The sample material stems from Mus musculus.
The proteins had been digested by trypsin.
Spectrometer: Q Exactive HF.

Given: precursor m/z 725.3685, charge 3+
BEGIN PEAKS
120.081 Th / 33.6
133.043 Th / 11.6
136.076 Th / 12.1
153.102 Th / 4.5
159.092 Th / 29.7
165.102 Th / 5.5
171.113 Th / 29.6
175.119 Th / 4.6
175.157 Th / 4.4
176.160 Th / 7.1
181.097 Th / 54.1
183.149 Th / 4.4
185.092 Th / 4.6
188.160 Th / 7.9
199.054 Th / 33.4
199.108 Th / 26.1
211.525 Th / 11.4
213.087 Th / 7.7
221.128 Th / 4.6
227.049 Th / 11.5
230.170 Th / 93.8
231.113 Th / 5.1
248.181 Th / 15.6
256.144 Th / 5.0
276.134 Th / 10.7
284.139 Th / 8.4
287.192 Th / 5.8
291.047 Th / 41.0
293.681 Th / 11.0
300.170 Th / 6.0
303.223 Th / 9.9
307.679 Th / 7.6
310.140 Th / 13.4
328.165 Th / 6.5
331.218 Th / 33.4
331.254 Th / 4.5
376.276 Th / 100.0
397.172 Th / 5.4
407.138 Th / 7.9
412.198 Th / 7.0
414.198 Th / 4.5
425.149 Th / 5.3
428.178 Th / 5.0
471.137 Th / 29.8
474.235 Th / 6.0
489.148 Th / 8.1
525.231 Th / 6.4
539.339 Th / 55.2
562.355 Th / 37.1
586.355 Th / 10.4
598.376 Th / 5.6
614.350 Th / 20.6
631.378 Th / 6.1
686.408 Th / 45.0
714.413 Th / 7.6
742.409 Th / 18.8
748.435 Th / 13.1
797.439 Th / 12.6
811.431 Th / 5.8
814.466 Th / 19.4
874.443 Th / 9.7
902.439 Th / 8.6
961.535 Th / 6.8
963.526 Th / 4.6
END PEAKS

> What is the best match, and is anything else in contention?
(+229.16)-TPWQC(+57.02)PPDSQWWK(+229.16)
Probability: 0.99

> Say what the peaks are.
133.043 is imm. C(cam), 159.092 is imm. W, 230.170 is tag ion, 303.223 is a1, 310.140 is internal-PPD, 331.218 is b1, 376.276 is y1, 397.172 is internal-PPDS, 412.198 is internal-PWQ, 428.178 is internal-PDSQ, 525.231 is internal-PPDSQ, 562.355 is y2, 586.355 is a3, 614.350 is b3, 714.413 is a4, 742.409 is b4, 748.435 is y3, 874.443 is a5, 902.439 is b5, 963.526 is y5

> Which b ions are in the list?
b1, b3, b4 and b5.

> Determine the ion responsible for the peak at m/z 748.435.
The peak at m/z 748.435 belongs to y3, i.e. the last 3 residues (WWK), charge 1+.

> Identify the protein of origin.
2-hydroxyacyl-CoA lyase 1 (Hacl1, Q9QXE0), residues 342 to 354.